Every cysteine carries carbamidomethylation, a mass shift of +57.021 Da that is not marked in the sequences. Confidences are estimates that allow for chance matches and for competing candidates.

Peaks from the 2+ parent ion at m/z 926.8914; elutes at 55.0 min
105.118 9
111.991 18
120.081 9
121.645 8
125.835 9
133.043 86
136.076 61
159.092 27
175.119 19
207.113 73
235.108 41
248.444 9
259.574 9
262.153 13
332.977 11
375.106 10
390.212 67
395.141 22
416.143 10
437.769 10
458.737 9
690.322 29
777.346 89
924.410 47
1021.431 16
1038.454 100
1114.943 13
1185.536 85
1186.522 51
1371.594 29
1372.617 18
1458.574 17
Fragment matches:
y1: 175.12
y2: 262.15
y3: 390.21
y6: 690.32
y7: 777.35
y8: 924.41
y9: 1038.45
y10: 1185.54
y11: 1371.59
b2: 235.11
b3: 395.14
y9-NH3: 1021.43
a2: 207.11
Imm-F: 120.08
Imm-C(cam): 133.04
Imm-Y: 136.08
Imm-W: 159.09
Matches: {"AYCSWFNFSGQDQSR": "99%"}
Mods: only the fixed ones | Elemental formula: C81H109N23O26S | Precursor mass error: +2.6 ppm | Explained intensity: 79% | Bond coverage: 11 of 14 | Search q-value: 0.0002

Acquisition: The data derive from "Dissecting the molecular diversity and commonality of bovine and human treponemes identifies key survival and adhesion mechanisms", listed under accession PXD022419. Sample conditions: organism: Treponema pedis; material: cell pellet. Digestion enzyme: trypsin. Instrument = Q Exactive.